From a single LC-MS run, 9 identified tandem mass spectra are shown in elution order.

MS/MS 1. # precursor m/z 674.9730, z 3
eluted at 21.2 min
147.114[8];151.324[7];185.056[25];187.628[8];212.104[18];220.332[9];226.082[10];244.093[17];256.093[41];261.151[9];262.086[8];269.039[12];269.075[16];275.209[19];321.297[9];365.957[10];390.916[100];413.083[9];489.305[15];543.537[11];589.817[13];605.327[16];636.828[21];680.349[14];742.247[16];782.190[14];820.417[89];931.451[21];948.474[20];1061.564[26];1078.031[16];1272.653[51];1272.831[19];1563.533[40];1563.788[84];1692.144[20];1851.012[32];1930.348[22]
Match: DSAM(+15.99)NESPNIQNTNTDKK
Chance of being right: 90%
Other possibilities: none in contention
PTMs: oxidation on M4
Precursor neutral mass: 2021.897 Da
Stretches of unproven order: D1-E6, P8-N9, N12-T13, N14-D16
Fragment ions: y1 = 147.11, y2 = 275.21, y5 = 605.33, y7 = 820.42, y8 = 948.47, y9 = 1061.56, y11 = 1272.65, y11(2+) = 636.83, y12(2+) = 680.35, y8-NH3 = 931.45, b2-H2O = 185.06, b3-H2O = 256.09

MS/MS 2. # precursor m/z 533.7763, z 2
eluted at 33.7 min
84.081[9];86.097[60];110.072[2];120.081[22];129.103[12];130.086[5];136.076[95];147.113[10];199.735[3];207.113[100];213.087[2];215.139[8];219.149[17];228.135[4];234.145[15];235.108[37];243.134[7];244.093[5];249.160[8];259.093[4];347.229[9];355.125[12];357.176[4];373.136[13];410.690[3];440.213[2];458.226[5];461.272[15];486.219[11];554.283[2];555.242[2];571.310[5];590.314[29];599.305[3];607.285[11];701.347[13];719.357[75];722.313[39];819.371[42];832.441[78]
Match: AYIEENLSK
Chance of being right: 99%
Other possibilities: none in contention
PTMs: none
Precursor neutral mass: 1065.538 Da
Stretches of unproven order: A1-Y2
Fragment ions: y1 = 147.11, y2 = 234.15, y3 = 347.23, y4 = 461.27, y5 = 590.31, y6 = 719.36, y7 = 832.44, b2 = 235.11, y1-H2O = 129.10, y1-NH3 = 130.09, y6-H2O = 701.35, a2 = 207.11, IE-CO internal = 215.14, NL internal = 228.14, IE internal = 243.13, EN internal = 244.09, EE internal = 259.09, EEN-H2O internal = 355.13, ENL internal = 357.18, EEN internal = 373.14, IEEN internal = 486.22, imm(K-NH3) = 84.08, imm(L/I) = 86.10, imm(Y) = 136.08

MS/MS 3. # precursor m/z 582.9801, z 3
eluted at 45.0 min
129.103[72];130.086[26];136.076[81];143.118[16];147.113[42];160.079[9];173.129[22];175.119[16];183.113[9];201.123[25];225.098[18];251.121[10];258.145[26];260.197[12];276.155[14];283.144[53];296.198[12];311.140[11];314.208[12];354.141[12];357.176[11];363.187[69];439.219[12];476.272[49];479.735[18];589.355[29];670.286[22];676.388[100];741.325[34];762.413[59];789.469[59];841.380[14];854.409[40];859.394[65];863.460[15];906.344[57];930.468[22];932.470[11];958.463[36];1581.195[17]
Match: FKSHETEVLSLISEK
Chance of being right: 99%
Other possibilities: none in contention
PTMs: none
Precursor neutral mass: 1745.918 Da
Stretches of unproven order: F1-E7
Fragment ions: y1 = 147.11, y2 = 276.16, y3 = 363.19, y4 = 476.27, y5 = 589.36, y6 = 676.39, y7 = 789.47, b7 = 859.39, b8 = 958.46, b8(2+) = 479.74, y1-H2O = 129.10, y1-NH3 = 130.09, y2-H2O = 258.15, b7-H2O = 841.38, a8 = 930.47, LS-CO internal = 173.13, LS-H2O internal = 183.11, LS internal = 201.12, SH internal = 225.10, LSL-H2O internal = 296.20, LSL internal = 314.21, SHE internal = 354.14
Likely also present: YFLAAC(+57.02)YEK/2 at m/z 582.77, with b2 = 311.14, y3 = 439.22, y5 = 670.29, y6 = 741.33, y7 = 854.41

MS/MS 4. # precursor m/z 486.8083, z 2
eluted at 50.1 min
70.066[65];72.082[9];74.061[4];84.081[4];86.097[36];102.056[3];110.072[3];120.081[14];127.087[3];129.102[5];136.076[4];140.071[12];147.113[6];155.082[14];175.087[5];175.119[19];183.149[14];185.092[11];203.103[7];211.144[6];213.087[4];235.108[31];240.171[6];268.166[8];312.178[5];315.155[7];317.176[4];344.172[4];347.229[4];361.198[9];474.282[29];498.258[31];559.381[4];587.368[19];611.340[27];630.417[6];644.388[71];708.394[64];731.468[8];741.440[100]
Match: AGLTAVISIK
Chance of being right: 90%
Other possibilities: none in contention
PTMs: none
Precursor neutral mass: 971.602 Da
Stretches of unproven order: A1-L3, V6-I7, S8-I9
Fragment ions: y1 = 147.11, y3 = 347.23, y5 = 559.38, y6 = 630.42, y7 = 731.47, y1-H2O = 129.10, imm(V) = 72.08, imm(T) = 74.06, imm(K-NH3) = 84.08, imm(L/I) = 86.10
Likely also present: ETPGILWR/2 at m/z 486.27, with y1 = 175.12, y2 = 361.20, y3 = 474.28, b5 = 498.26, y4 = 587.37, b6 = 611.34, y5 = 644.39, y6 = 741.44

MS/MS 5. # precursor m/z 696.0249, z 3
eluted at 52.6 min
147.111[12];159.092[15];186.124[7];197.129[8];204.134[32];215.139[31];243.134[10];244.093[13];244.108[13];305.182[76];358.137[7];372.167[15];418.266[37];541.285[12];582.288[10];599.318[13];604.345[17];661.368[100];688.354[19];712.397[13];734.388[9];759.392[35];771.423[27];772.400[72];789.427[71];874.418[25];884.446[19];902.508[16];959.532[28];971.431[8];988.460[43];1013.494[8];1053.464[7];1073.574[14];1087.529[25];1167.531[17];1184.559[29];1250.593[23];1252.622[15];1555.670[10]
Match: IKNENLGDENGLQGWITGK
Chance of being right: 99%
Other possibilities: none in contention
PTMs: none
Precursor neutral mass: 2085.053 Da
Stretches of unproven order: I1-N5, G7-D8
Fragment ions: y1 = 147.11, y2 = 204.13, y3 = 305.18, y4 = 418.27, y5 = 604.35, y6 = 661.37, y7 = 789.43, y8 = 902.51, y9 = 959.53, y10 = 1073.57, b5 = 599.32, b6 = 712.40, b8 = 884.45, b9 = 1013.49, b11 = 1184.56, y2-H2O = 186.12, y7-H2O = 771.42, y7-NH3 = 772.40, b5-NH3 = 582.29, b11-NH3 = 1167.53, IT-H2O internal = 197.13, IT internal = 215.14, NE internal = 244.09, GW internal = 244.11, NEN internal = 358.14, QGW internal = 372.17, imm(W) = 159.09
Likely also present: ELASYGDVYVNDAFGTAHR/3 at m/z 695.66, with b2 = 243.13, y5 = 541.29, y6 = 688.35, y7 = 759.39, y8 = 874.42, y9 = 988.46, y10 = 1087.53, y11 = 1250.59

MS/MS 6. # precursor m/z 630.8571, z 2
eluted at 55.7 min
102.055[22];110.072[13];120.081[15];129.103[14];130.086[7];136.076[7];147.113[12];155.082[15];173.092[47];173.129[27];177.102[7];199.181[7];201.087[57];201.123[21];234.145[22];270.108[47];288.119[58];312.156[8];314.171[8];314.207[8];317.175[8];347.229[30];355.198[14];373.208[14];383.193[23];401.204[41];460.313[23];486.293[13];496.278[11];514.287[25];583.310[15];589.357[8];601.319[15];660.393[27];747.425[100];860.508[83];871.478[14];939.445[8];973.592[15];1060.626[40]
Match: AESLLSAEILSK
Chance of being right: 99%
Other possibilities: none in contention
PTMs: none
Precursor neutral mass: 1259.700 Da
Stretches of unproven order: A1-E2
Fragment ions: y1 = 147.11, y2 = 234.15, y3 = 347.23, y4 = 460.31, y5 = 589.36, y6 = 660.39, y7 = 747.43, y8 = 860.51, y9 = 973.59, y10 = 1060.63, b2 = 201.09, b3 = 288.12, b4 = 401.20, b5 = 514.29, b6 = 601.32, y1-H2O = 129.10, y1-NH3 = 130.09, b3-H2O = 270.11, b4-H2O = 383.19, b5-H2O = 496.28, b6-H2O = 583.31, a2 = 173.09, a4 = 373.21, a5 = 486.29, SL-CO internal = 173.13, SL internal = 201.12, AEI internal = 314.17, SLL internal = 314.21, imm(E) = 102.06

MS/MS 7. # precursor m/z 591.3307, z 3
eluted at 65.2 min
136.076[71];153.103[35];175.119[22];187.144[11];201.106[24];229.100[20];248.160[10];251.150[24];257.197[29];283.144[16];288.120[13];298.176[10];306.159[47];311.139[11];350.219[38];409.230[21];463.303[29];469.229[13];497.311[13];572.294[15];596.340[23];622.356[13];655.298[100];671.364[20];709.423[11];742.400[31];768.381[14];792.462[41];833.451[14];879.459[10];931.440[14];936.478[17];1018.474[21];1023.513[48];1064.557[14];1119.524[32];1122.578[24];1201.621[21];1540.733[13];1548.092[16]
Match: LHVLPADSFGLNFITK
Chance of being right: 90%
Other possibilities: none in contention
PTMs: none
Precursor neutral mass: 1770.970 Da
Stretches of unproven order: L1-H2, P5-S8, G10-L11, N12-I14, T15-K16
Fragment ions: y2 = 248.16, y5 = 622.36, y7 = 792.46, b2 = 251.15, b3 = 350.22, b4 = 463.30, b8 = 833.45

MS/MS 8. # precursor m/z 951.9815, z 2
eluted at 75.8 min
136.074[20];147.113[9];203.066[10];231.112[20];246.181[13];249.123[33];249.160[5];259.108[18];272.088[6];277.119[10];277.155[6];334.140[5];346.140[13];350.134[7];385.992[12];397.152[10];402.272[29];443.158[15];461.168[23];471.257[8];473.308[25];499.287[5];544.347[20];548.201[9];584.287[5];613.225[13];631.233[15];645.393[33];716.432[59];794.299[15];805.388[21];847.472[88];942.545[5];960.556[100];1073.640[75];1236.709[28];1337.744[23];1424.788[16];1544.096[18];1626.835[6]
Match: EFSDSTYLLMATAAGVVK
Chance of being right: 99%
Other possibilities: none in contention
PTMs: none
Precursor neutral mass: 1901.948 Da
Stretches of unproven order: E1-F2, S3-D4, G15-V16
Fragment ions: y1 = 147.11, y2 = 246.18, y4 = 402.27, y5 = 473.31, y6 = 544.35, y7 = 645.39, y8 = 716.43, y9 = 847.47, y10 = 960.56, y11 = 1073.64, y12 = 1236.71, y13 = 1337.74, y14 = 1424.79, y16 = 1626.84, b2 = 277.12, y10-H2O = 942.55, b2-H2O = 259.11, b3-H2O = 346.14, b4-H2O = 461.17, b5-H2O = 548.20, a2 = 249.12, SD internal = 203.07, YL-CO internal = 249.16, YL internal = 277.16, FSD internal = 350.13, imm(Y) = 136.07

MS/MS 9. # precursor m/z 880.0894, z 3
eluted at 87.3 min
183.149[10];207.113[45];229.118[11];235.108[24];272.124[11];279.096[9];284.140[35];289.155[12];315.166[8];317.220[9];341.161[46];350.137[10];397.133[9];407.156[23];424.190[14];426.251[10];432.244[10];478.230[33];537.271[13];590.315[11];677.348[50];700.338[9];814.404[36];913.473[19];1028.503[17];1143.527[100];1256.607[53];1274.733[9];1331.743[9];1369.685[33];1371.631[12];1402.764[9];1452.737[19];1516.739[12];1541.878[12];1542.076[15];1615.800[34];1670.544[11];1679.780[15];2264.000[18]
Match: YADGVGPWIYM(+15.99)LIDDVHSSADAVK
Chance of being right: 99%
Other possibilities: none in contention
PTMs: oxidation on M11
Precursor neutral mass: 2637.246 Da
Stretches of unproven order: Y1-A2, V5-I9, S19-A20, A22-K24
Fragment ions: y3 = 317.22, y4 = 432.24, y6 = 590.32, y7 = 677.35, y8 = 814.40, y9 = 913.47, y10 = 1028.50, y11 = 1143.53, y12 = 1256.61, y13 = 1369.69, y14 = 1516.74, y15 = 1679.78, b2 = 235.11, b3 = 350.14, b4 = 407.16, y14-CH4SO = 1452.74, y15-CH4SO = 1615.80, a2 = 207.11, ID internal = 229.12, DGV internal = 272.12, PW internal = 284.14, GPW internal = 341.16, IYM(+15.99) internal = 424.19, IYM(+15.99)L internal = 537.27

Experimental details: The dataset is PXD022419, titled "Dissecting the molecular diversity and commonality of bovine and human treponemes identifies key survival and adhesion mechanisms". Sample conditions: organism: Treponema phagedenis; material: cell pellet. Enzyme used for proteolysis: trypsin. Instrument used: Q Exactive.